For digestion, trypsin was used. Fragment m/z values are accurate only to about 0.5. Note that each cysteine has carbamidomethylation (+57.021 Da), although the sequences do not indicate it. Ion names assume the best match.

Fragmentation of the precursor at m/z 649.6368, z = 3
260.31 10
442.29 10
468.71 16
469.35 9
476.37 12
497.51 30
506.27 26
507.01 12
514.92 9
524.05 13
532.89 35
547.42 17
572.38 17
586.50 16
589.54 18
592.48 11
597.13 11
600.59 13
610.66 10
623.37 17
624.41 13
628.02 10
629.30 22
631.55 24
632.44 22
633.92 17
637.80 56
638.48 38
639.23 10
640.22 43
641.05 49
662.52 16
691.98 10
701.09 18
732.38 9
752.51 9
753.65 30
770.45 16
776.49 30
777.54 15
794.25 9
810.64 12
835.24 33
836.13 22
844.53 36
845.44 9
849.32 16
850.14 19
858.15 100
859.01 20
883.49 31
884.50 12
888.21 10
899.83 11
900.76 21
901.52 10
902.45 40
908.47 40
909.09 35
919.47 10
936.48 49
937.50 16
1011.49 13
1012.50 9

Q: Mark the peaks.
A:
858.15: y15²⁺
936.48: y8
908.47: y16²⁺
844.53: b15²⁺
532.89: y9²⁺
883.49: b8
776.49: y7
497.51: b9-H2O²⁺
506.27: b9²⁺
701.09: b12²⁺
589.54: y10²⁺
547.42: y5
623.37: b6-H2O
662.52: y6
586.50: b10²⁺
937.50: y8 M+1
770.45: b7
468.71: y8²⁺
777.54: y7 M+1
1011.49: b9
476.37: y4
884.50: b8 M+1
260.31: y2
442.29: b8²⁺
1012.50: b9 M+1

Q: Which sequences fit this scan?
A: MTGIHTEIQCNDATDLK [0.99]

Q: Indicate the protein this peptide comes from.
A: Cofilin (CGI_10027462, K1PYB0), residues 131 to 147.

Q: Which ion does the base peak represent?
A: m/z 858.15 is identified as y15²⁺, representing the last 15 residues (GIHTEIQCNDATDLK), charge 2+.